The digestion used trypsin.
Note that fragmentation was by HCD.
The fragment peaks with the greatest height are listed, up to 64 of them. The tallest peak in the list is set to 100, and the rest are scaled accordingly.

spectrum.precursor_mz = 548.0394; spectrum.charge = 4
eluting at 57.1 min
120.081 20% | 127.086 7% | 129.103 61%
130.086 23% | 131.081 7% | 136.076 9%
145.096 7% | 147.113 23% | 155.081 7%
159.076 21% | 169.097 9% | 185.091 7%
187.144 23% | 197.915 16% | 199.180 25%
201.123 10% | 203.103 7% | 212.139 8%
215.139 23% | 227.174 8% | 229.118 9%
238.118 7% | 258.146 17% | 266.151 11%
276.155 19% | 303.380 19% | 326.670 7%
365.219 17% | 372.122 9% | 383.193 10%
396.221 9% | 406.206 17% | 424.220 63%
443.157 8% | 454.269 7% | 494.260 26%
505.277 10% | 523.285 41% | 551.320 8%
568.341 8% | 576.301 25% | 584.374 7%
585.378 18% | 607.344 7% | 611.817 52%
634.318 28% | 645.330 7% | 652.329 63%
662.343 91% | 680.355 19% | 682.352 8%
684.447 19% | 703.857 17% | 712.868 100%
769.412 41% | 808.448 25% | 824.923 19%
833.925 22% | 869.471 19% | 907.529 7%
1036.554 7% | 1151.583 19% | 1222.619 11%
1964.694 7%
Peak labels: imm F 120.081, internal-GP-CO 127.086, y1-H2O 129.103, y1-NH3 130.086, a2 131.081, y1 147.113, internal-GP 155.081, b2 159.076, internal-PA 169.097, internal-TT-H2O 185.091, internal-LT-CO 187.144, internal-VE-CO 201.123, internal-TT 203.103, internal-LT 215.139, internal-VE 229.118, b3-H2O 238.118, y2-H2O 258.146, internal-PPA 266.151, y2 276.155, internal-PPAV 365.219, y6-NH3++ 396.221, b5-H2O 406.206, b5 424.220, y7++ 454.269, internal-PPAVE 494.260, b6-H2O 505.277, b6 523.285, y4 551.320, y9++ 576.301, internal-PPAVEL 607.344, y10++ 611.817, b7-H2O 634.318, y17+++ 645.330, b7 652.329, y11++ 662.343, y5 680.355, y12-H2O++ 703.857, y12++ 712.868, y13++ 769.412, y6 808.448, y14-H2O++ 824.923, y14++ 833.925, y7 907.529, y8 1036.554, y9 1151.583, y10 1222.619
Top candidate: TGPPAVELTTADEVKEFKEK, probability 99%
Molecular formula: C97H157N23O34
Mass error: +1.0 ppm
Bond coverage: 16 of 19
Order not shown by the fragments: T1-G2, P4-A5, F17-K18